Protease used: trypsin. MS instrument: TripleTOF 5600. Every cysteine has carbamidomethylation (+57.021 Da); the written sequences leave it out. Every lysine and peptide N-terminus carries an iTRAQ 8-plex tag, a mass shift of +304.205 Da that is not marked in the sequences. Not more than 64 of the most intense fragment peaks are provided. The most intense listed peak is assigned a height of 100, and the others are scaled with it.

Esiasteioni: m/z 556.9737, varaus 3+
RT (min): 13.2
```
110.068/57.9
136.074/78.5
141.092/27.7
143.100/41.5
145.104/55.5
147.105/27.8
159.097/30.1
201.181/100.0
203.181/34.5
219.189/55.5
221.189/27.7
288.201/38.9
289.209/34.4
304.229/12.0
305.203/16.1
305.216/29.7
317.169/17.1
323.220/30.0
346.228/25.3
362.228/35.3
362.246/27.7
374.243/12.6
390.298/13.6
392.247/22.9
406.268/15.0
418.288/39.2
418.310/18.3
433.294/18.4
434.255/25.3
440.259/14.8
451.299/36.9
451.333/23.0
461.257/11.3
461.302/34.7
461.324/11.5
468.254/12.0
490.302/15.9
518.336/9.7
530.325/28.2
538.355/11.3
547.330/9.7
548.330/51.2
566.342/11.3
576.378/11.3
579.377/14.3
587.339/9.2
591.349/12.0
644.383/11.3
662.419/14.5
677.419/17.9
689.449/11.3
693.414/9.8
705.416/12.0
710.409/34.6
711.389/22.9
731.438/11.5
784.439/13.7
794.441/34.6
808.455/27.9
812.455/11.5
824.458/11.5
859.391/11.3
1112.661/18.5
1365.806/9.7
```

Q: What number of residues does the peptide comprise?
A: The peptide has 10 residues.

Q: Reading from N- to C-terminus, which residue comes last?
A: It is lysine (K).

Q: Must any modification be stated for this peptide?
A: No modification to report.

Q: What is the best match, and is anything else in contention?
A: GVSYTFGSDK, 99%

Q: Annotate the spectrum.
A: 136.07 imm. Y | 362.23 b1 | 461.30 b2 | 530.33 b3-H2O | 548.33 b3 | 566.34 y2 | 710.41 y4 | 711.39 b4 | 794.44 b5-H2O | 812.46 b5

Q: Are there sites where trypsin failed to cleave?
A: No site was missed.

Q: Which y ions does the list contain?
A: y2 and y4.

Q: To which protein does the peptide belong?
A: Serine/threonine-protein phosphatase (Ahy_B06g081309, A0A444YKP1), residues 218 to 227; the same sequence is also encoded elsewhere (other genes: 1).

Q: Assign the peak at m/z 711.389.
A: The annotation at m/z 711.389 is b4, which stands for the first 4 residues (GVSY), charge 1+.